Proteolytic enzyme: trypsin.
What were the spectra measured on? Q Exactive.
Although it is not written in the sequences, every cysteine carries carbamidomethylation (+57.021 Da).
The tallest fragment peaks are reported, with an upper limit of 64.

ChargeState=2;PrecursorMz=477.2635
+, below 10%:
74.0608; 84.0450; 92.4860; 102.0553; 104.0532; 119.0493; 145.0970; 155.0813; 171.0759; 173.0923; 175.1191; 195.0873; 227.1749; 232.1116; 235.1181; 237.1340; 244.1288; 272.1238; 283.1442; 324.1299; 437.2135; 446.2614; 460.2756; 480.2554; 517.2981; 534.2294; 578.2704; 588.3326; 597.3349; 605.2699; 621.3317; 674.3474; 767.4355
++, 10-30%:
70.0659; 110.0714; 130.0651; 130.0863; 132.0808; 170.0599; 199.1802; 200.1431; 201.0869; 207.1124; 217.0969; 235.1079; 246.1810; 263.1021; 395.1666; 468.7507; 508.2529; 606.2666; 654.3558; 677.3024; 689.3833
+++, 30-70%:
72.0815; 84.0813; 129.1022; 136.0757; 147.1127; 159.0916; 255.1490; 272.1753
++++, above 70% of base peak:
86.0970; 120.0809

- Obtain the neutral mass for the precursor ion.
  Taking the proton mass 1.00728 off the m/z and then multiplying by 2 gives 952.512 Da.

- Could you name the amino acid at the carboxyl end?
  Lysine (K)

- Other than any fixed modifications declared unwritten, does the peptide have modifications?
  No.

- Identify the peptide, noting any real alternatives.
  WLGHEALK 0.99

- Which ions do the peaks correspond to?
  E-H2O immonium (84.0450), K-NH3 immonium (84.0813), L/I immonium (86.0970), E immonium (102.0553), H immonium (110.0714), y1-H2O (129.1022), y1-NH3 (130.0863), y1 (147.1127), W immonium (159.0916), a2 (272.1753), int GHE (324.1299), int GHEA (395.1666), int LGHE (437.2135), y4 (460.2756), precursor-NH3²⁺ (468.7507), y5 (597.3349), y6 (654.3558), y7 (767.4355)
Likely interfering peptide: FDTAAAEVK, 2+, precursor 476.24. Ions: y2 (246.1810), b2 (263.1021), y4 (446.2614), y5 (517.2981), y6 (588.3326), y7 (689.3833)